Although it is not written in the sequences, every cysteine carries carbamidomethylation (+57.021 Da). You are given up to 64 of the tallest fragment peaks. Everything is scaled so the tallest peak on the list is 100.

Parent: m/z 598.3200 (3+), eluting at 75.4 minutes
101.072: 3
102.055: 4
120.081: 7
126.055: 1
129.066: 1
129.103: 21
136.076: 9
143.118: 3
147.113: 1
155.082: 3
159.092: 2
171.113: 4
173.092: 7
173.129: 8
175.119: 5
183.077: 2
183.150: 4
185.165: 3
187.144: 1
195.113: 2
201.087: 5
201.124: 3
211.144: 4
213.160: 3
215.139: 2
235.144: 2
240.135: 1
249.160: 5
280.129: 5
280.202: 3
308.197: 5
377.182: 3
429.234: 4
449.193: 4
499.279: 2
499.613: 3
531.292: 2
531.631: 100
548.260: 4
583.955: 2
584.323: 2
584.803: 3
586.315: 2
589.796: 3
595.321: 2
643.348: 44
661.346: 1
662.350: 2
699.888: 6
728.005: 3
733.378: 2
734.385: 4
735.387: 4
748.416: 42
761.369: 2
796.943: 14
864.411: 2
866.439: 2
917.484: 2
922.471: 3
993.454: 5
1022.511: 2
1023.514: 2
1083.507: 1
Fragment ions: 175.12 (y1) | 531.29 (y5) | 917.48 (y8) | 643.35 (y12 2+) | 699.89 (y13 2+) | 748.42 (y14 2+) | 499.28 (y14 3+) | 796.94 (y15 2+) | 531.63 (y15 3+) | 201.09 (b2) | 183.08 (b2-H2O) | 280.13 (b3-H2O) | 377.18 (b4-H2O) | 102.06 (a1) | 173.09 (a2) | 308.20 (int(PPL)) | 499.61 (y14 3+ M+1)
Best hit: EAPPLPTVARTEEAVGR (prob. 0.90)
Mods: none; Theoretical neutral mass: 1791.9479 Da; Precursor mass error: -5.4 ppm; Bonds covered: 7 of 16; From protein: Serine/threonine-protein phosphatase 6 regulatory subunit 2 (PPP6R2, O75170); Residues: 851-867; Residues the ladder does not order: E1-A2, P6-A9, R10-E12, E13-G16

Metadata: Sample organism: Homo sapiens. The sample: strain: K562; material: cytoplasmic fraction; extract: total protein; method: nanoLC-MS/MS Q Exactive Plus, data-dependent. The digestion used trypsin. Precursors were fragmented using HCD.